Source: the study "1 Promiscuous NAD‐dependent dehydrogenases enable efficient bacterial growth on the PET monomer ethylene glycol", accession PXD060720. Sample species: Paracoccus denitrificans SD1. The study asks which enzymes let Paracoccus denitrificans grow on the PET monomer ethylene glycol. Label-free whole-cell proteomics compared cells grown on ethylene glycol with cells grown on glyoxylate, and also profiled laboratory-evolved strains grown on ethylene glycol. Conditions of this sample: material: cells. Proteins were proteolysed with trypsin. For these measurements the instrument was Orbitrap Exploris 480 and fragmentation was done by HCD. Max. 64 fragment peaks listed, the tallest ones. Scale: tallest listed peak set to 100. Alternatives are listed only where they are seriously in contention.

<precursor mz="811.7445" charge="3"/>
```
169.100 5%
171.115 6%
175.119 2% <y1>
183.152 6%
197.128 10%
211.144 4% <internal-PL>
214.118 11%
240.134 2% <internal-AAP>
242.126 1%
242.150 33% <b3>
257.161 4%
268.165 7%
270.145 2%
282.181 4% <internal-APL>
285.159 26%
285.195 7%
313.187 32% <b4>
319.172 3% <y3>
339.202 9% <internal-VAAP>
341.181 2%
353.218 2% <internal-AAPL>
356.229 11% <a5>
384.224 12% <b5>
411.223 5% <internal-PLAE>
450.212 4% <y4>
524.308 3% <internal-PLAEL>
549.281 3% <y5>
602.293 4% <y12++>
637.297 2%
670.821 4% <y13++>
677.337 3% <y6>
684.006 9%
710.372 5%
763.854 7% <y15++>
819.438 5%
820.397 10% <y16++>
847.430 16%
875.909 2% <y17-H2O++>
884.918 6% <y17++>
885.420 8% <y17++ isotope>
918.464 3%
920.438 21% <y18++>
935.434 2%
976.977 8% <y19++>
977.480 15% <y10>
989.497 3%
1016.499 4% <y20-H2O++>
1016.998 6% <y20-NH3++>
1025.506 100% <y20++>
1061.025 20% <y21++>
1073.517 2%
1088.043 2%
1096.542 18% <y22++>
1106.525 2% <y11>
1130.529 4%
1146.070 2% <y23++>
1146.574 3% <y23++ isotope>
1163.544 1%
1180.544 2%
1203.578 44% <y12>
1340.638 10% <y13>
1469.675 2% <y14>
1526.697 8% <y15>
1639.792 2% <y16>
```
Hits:
- AAVAAPLAELGEHPEGGSVQVMSGR (prob. 99%)
Modified residues: none; Formula: C103H169N31O35S; Theoretical neutral mass: 2432.2118 Da; Precursor mass error: -0.1 ppm; Explained intensity: 75%; Backbone bonds with an ion: 19 of 24; Species: Paracoccus denitrificans; Order taken from the database: G16-V19, S23-G24